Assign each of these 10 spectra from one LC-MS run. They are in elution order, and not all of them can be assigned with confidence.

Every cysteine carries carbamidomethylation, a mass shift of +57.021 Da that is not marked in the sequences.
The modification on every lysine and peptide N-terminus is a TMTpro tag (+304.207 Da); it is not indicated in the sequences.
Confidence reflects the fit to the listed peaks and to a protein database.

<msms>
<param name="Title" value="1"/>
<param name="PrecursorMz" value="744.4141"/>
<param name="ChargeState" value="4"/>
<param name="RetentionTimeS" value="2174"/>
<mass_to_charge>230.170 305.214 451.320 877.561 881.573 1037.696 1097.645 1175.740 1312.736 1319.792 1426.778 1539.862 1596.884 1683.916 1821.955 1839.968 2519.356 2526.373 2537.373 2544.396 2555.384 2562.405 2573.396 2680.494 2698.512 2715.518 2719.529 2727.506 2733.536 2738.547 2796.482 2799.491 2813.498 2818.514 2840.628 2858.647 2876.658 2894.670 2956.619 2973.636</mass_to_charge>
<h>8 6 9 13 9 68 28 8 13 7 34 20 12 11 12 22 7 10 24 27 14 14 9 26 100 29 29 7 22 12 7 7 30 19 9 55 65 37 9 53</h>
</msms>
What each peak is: 451.320 (y1 +K); 1037.696 (y4 +PGK); 1097.645 (b5); 1312.736 (b7 +SQ); 1426.778 (b8 +N); 1539.862 (b9 +L); 1596.884 (b10 +G); 1683.916 (b11 +S); 1839.968 (b13-H3PO4); 305.214 (intact tag)
Sequence: KSTGDSQNLGSSS(ph)PGKK
How sure: 80%
Alternative assignments: KSTGDSQNLGSS(ph)SPGKK (15%)
Observed mass: 2973.627 Da

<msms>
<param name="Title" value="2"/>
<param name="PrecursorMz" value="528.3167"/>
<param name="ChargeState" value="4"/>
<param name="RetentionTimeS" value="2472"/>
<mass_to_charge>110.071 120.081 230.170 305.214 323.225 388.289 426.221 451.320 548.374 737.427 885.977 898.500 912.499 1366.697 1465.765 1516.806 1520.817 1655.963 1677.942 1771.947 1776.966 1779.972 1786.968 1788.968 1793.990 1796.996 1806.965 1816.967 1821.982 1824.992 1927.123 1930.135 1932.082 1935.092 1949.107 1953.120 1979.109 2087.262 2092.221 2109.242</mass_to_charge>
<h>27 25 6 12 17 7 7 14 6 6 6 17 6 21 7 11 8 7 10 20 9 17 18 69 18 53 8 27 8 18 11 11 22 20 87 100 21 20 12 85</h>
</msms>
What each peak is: no ion series assigned
Sequence: no reliable match
Observed mass: 2109.238 Da

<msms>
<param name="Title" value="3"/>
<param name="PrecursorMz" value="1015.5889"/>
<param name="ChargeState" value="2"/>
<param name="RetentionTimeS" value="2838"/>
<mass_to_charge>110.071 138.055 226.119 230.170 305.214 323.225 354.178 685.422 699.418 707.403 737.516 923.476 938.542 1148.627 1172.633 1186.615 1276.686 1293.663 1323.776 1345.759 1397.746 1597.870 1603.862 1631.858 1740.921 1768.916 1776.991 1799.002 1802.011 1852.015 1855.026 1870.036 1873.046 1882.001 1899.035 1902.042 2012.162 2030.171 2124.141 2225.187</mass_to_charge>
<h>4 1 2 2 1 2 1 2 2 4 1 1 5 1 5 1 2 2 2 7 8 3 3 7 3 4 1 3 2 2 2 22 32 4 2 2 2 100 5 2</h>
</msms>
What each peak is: 685.422 (y3 +FSK); 923.476 (y5 +TD(na)); 1293.663 (y9); 737.516 (b1 +K); 1345.759 (b7); 2030.171 (precursor); 305.214 (intact tag)
Sequence: KVAAETDFSK, carrying a sodium ion in place of a proton (+21.982 Da) at an undetermined site
How sure: 40%
Observed mass: 2029.163 Da

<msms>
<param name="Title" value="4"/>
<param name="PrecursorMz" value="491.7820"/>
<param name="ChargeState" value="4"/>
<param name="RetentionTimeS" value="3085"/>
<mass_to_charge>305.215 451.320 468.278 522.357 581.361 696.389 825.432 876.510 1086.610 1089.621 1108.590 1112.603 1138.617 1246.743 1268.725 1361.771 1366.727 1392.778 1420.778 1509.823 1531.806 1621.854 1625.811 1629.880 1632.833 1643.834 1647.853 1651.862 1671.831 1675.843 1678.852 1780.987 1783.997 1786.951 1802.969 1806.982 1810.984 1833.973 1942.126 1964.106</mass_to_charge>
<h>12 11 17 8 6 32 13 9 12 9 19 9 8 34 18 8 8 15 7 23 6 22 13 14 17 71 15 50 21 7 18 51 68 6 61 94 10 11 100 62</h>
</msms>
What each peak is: 451.320 (y1 +K); 522.357 (y2 +A); 1268.725 (y8); 468.278 (b1 +Y); 581.361 (b2 +I); 696.389 (b3 +D); 1138.617 (y7-NH3); 1366.727 (y9-NH3); 1964.106 (precursor); 305.215 (intact tag)
Sequence: YIDITRPQEAK and a sodium ion in place of a proton (+21.982 Da), position not fixed by the fragments
How sure: 40%
Observed mass: 1963.099 Da

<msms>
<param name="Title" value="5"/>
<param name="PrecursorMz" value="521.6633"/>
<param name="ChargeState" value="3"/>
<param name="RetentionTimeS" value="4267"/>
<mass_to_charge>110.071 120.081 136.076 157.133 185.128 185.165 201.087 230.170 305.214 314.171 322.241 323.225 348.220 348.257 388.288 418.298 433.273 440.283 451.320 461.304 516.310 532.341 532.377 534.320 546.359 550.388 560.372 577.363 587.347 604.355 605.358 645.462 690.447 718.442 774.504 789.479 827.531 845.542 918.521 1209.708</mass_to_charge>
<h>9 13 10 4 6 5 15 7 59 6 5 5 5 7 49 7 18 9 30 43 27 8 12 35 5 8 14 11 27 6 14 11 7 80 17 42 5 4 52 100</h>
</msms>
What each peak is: no ion series assigned
Sequence: no confident match
Observed mass: 1561.968 Da

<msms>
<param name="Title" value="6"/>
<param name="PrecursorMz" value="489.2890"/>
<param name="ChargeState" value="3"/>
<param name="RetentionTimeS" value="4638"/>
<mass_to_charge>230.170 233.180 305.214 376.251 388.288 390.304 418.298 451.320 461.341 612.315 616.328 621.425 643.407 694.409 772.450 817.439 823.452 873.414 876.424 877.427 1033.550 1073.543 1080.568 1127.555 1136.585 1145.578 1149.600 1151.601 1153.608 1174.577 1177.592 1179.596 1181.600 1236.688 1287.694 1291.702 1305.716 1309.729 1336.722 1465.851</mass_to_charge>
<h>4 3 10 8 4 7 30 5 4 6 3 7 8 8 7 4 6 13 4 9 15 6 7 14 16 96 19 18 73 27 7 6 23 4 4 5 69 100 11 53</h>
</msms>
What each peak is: 451.320 (y1 +K); 621.425 (y3 +LG); 772.450 (y4 +E(na)); 418.298 (b1 +L); 694.409 (b3 +FE); 390.304 (a1); 1465.851 (precursor); 305.214 (intact tag)
Sequence: LFEELGK plus a sodium ion in place of a proton (+21.982 Da), site not determined
How sure: 40%
Observed mass: 1464.845 Da

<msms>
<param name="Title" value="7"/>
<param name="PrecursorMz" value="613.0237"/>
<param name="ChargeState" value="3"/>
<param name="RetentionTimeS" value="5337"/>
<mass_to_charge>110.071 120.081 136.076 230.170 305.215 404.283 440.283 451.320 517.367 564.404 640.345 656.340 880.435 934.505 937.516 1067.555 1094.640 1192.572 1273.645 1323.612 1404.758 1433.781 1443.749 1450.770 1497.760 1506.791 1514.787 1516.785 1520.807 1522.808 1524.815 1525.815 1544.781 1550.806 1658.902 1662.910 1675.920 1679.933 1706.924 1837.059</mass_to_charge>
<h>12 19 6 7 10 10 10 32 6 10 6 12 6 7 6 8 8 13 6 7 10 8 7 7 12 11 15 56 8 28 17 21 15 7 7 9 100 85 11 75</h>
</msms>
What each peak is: 451.320 (y1 +K); 880.435 (y4 +DE(na)Y); 1433.781 (y9); 404.283 (b1 +V); 517.367 (b2 +L); 1837.059 (precursor); 136.076 (Y immonium); 305.215 (intact tag)
Sequence: VLLLVDDEYK + a sodium ion in place of a proton (+21.982 Da) (site open)
How sure: 40%
Observed mass: 1836.049 Da

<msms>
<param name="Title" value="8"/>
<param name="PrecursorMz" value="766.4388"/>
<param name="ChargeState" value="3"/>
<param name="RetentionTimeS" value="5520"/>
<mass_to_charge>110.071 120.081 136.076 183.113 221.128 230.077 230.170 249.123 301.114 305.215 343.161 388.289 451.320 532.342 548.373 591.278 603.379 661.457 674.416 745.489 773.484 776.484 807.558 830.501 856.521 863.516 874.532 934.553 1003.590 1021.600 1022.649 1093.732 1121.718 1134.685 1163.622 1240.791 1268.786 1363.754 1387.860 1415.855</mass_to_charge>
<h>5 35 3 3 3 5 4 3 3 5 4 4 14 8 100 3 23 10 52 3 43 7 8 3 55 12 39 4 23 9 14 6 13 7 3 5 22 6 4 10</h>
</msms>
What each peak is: 451.320 (y1 +K); 548.373 (y2 +P); 661.457 (y3 +L); 776.484 (y4 +D); 863.516 (y5 +S); 934.553 (y6 +A); 1163.622 (y8 +ND); 532.342 (b2 +VQ); 603.379 (b3 +A); 674.416 (b4 +A); 773.484 (b5 +V); 874.532 (b6 +T); 1021.600 (b7 +F); 1134.685 (b8 +L); 1363.754 (b10 +ND); 856.521 (b6-H2O); 1003.590 (b7-H2O); 745.489 (a5); 221.128 (internal TF-CO); 230.077 (internal ND); 249.123 (internal TF); 301.114 (internal NDA); 343.161 (internal LND); 120.081 (F immonium); 305.215 (intact tag)
Sequence: VQAAVTFLNDASDLPK
How sure: 99%
PTMs: only the fixed ones | Calculated mass: 2296.2924 Da | Intensity explained: 82% | Observed mass: 2296.295 Da

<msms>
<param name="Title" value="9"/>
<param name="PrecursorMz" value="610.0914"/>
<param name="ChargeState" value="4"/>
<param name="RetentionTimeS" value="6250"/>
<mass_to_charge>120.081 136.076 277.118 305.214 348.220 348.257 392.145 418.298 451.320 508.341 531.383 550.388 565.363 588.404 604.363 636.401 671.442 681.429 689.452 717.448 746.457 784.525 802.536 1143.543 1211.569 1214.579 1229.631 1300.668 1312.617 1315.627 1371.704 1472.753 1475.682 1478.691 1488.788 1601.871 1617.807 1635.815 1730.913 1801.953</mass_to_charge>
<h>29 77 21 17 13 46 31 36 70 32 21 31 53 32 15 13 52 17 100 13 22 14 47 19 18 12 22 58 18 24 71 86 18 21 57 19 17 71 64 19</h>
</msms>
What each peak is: 451.320 (y1 +K); 508.341 (y2 +G); 565.363 (y3 +G); 636.401 (y4 +A); 1229.631 (y9); 1300.668 (y10 +A); 1371.704 (y11 +A); 1472.753 (y12 +T); 1635.815 (y13 +Y); 418.298 (b1 +L); 531.383 (b2 +L); 588.404 (b3 +G); 689.452 (b4 +T); 802.536 (b5 +I); 1488.788 (b11); 1601.871 (b12 +I); 1730.913 (b13 +E); 1801.953 (b14 +A); 1617.807 (y13-H2O); 671.442 (b4-H2O); 784.525 (b5-H2O); 136.076 (Y immonium); 305.214 (intact tag)
Sequence: LLGTIYTAAEEIEAAGGK + a sodium ion in place of a proton (+21.982 Da) (site open)
How sure: 90%
Observed mass: 2436.336 Da

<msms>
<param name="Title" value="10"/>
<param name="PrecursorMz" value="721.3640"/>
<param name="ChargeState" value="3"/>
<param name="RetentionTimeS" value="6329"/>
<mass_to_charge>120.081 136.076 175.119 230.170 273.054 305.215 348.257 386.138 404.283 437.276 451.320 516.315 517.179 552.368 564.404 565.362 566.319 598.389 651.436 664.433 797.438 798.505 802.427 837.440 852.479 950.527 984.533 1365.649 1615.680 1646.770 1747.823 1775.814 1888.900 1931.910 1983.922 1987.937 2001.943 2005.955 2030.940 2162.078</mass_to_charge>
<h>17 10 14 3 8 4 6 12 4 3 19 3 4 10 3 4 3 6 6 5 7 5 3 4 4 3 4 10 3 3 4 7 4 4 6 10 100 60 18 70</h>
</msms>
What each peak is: no ion series assigned
Sequence: not identified
Observed mass: 2161.070 Da

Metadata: Origin (species): Rattus norvegicus. Experimental condition: material: hippocampus; time: aged (70 weeks old at start); tmt mix: ethanol gavage and water gavage rats; fraction: 8. Enzymatic digestion was performed using trypsin. Analysis was carried out on Q Exactive HF.